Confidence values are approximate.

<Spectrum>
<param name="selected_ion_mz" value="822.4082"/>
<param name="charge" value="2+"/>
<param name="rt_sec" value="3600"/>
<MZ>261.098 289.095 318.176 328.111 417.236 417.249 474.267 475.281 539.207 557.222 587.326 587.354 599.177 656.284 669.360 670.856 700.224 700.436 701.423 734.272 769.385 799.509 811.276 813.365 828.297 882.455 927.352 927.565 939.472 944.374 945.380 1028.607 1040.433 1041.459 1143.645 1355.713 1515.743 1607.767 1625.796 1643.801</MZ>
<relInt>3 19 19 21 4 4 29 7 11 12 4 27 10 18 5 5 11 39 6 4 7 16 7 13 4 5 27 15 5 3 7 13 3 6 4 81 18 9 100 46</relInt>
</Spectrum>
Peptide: QC(cam)PDDTQVIIGVGGGK
Chance of being right: 0.99
Modifications: carbamidomethylation on C2 | Chemical formula: C68H114N20O25S | Mass error: +2.1 ppm | Share of listed intensity explained: 69% | Bond coverage: 11 of 15 | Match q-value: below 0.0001 | Protein: Glycerol dehydrogenase 1 (gld1, O13702) | Order not shown by the fragments: P3-D4, G13-K16
Fragment annotation: {"y14": 1355.713, "precursor": 1643.801, "y8": 700.436, "y6": 474.267, "b8-NH3": 927.352, "y7": 587.354, "internal PDD": 328.111, "b2": 289.095, "y4": 318.176, "y15": 1515.743, "internal PDDTQV": 656.284, "y9": 799.509, "y10": 927.565, "y11": 1028.607, "internal PDDTQ": 557.222, "b6-NH3": 700.224, "b5-NH3": 599.177, "y14-H2O(2+)": 669.360, "y12": 1143.645, "y5": 417.249, "b7-NH3": 828.297, "a2": 261.098, "b8": 944.374, "b9-NH3": 1040.433}

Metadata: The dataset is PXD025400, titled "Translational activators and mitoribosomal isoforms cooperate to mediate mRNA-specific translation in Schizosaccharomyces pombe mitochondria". Origin (species): Schizosaccharomyces pombe 927. Experimental condition: material: mitochondria; extract: anti-cMyc immunoprecipitate. The protease used was trypsin. The instrument in this experiment was timsTOF Pro.